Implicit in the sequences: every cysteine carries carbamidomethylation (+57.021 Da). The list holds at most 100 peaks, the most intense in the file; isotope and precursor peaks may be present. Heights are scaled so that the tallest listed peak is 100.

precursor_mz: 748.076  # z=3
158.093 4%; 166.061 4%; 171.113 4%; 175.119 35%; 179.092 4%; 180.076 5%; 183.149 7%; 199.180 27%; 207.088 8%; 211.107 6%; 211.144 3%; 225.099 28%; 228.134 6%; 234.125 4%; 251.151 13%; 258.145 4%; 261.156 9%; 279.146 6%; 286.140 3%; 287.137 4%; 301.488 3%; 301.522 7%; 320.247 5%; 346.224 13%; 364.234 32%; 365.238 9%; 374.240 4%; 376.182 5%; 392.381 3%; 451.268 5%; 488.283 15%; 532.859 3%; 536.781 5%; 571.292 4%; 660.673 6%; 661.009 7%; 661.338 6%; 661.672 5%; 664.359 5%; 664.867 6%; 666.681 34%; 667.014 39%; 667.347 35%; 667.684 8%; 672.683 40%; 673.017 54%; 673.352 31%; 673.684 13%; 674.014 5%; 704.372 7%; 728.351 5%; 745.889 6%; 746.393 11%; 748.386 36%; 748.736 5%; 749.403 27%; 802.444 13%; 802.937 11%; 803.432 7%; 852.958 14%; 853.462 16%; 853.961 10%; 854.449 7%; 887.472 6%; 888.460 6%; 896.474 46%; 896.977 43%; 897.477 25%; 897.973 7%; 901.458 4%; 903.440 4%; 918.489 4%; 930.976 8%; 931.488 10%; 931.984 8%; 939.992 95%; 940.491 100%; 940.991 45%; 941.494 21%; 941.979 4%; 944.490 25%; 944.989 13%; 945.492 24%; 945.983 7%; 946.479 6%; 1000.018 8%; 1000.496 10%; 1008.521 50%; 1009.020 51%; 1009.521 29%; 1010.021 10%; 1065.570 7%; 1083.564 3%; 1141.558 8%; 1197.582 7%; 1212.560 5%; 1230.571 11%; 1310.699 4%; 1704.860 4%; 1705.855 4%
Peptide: IIHSSTLYLNRPMVELAER
Conf.: high
Next best: n/a
Modified residues: none; Chemical formula: C99H164N28O29S; Theoretical neutral mass: 2241.1940 Da; Matched intensity: 68%; Bond coverage: 10 of 18; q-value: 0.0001; Taxon: Streptomyces peucetius; Order not shown by the fragments: L9-R11, P12-E15, L16-E18
Marked peaks:
  940.49 y(16)^2 iso1
  939.99 y(16)^2
  673.02 y(17)^3 iso1
  1009.02 y(17)^2 iso1
  1008.52 y(17)^2
  896.47 y(15)^2
  940.99 y(16)^2 iso2
  896.98 y(15)^2 iso1
  672.68 y(17)^3
  175.12 y(1)
  364.23 b(3)
  673.35 y(17)^3 iso2
  1009.52 y(17)^2 iso2
  225.10 int(HS)
  199.18 a(2)
  944.49 y(8)
  897.48 y(15)^2 iso2
  945.49 y(8) iso1
  941.49 y(16)^2 iso3
  853.46 y(14)^2 iso1
  488.28 y(4)
  852.96 y(14)^2
  251.15 int(IH)
  346.22 b(3)-H2O
  802.44 y(13)^2
  673.68 y(17)^3 iso3
  931.49 y(16)-NH3^2
  1010.02 y(17)^2 iso3
  853.96 y(14)^2 iso2
  365.24 b(3) iso1
  1000.02 y(17)-NH3^2
  931.98 y(16)-NH3^2 iso1
  207.09 int(HS-H2O)
  897.97 y(15)^2 iso3
  228.13 int(LN)
  887.47 y(15)-H2O^2
  745.89 y(12)^2
  664.36 y(11)^2
  451.27 b(4)
  1310.70 y(11)-NH3
  158.09 y(1)-NH3
  287.14 y(2)-NH3
  1083.56 y(9)-NH3

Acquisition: Species sampled: Streptomyces peucetius subsp. caesius. Proteolysis: trypsin. The peptide ions were fragmented by HCD; the mass spectrometer was Q Exactive HF.